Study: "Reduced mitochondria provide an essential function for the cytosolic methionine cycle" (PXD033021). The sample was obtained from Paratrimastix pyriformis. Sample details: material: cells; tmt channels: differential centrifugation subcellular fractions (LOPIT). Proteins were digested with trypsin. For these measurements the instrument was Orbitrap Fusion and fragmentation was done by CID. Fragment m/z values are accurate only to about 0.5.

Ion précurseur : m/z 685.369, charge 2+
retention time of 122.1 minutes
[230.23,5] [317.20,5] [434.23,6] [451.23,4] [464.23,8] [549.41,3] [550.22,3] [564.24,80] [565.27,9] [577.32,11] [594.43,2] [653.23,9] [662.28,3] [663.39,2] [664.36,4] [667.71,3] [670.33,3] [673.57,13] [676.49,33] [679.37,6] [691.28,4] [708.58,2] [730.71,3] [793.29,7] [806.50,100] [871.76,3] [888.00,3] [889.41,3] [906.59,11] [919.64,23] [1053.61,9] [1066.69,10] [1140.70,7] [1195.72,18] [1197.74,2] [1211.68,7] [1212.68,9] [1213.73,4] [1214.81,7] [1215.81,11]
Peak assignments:
- b(1), 317.20
- y(3)-NH3, 434.23
- y(3), 451.23
- b(2), 464.23
- a(3), 549.41
- y(4), 564.24
- y(4) isotope, 565.27
- b(3), 577.32
- y(5)-NH3, 662.28
- b(4)-H2O, 673.57
- parent-H2O^2+, 676.49
- y(5), 679.37
- b(4), 691.28
- y(6), 793.29
- b(5), 806.50
- y(7)-NH3, 889.41
- y(7), 906.59
- b(6), 919.64
- y(8), 1053.61
- b(7), 1066.69
- b(8), 1195.72
Top hit: (tmt)-SFINDIFER
Confidence: 99%
Modified residues: a TMT 6/10/11-plex tag on the N-terminus; Elemental formula: C60[13C]4H97N14[15N]O18; Calculated monoisotopic mass: 1368.7241 Da; Bonds covered: 8 of 8; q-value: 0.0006; From protein: Histone H2B (PAPYR_3997, A0ABQ8UJD0); Location: 66-74; Protein's organism: Paratrimastix pyriformis; Precursor neutral mass: 1368.723 Da; Cleavage: one end was not made by the enzyme; Residues the ladder does not order: none